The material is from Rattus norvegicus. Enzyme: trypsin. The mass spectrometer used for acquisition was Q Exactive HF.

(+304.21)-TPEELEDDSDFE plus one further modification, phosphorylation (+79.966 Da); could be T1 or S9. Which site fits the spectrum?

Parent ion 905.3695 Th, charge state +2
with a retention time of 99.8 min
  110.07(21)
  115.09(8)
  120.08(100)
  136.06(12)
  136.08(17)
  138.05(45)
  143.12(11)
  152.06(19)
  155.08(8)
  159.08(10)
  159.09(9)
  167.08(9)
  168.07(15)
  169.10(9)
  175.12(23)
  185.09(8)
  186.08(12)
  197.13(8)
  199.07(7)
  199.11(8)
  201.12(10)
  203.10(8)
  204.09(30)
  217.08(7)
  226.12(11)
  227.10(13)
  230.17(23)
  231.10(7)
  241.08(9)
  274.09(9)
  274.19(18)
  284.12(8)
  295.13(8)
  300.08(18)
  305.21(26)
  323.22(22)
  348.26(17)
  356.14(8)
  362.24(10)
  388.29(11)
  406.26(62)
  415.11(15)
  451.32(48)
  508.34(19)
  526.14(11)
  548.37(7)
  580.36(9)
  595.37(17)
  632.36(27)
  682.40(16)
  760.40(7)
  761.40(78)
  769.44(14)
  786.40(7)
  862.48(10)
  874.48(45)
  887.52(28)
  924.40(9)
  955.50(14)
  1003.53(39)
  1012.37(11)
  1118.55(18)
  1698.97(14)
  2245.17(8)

With the modification on S9 there is a fit to b_1 at 406.26, b_4 at 761.40 and b_5 at 874.48; with it on T1 there is not. The peptide is (+304.21)-TPEELEDDS(+79.97)DFE, with the modification on S9.

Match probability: 99%
Fragment assignments:
mz,ion
120.08,imm(F)
295.13,y_2
305.21,whole tag
356.14,int. PEE
406.26,b_1
632.36,b_3
761.40,b_4
874.48,b_5
1003.53,b_6
1118.55,b_7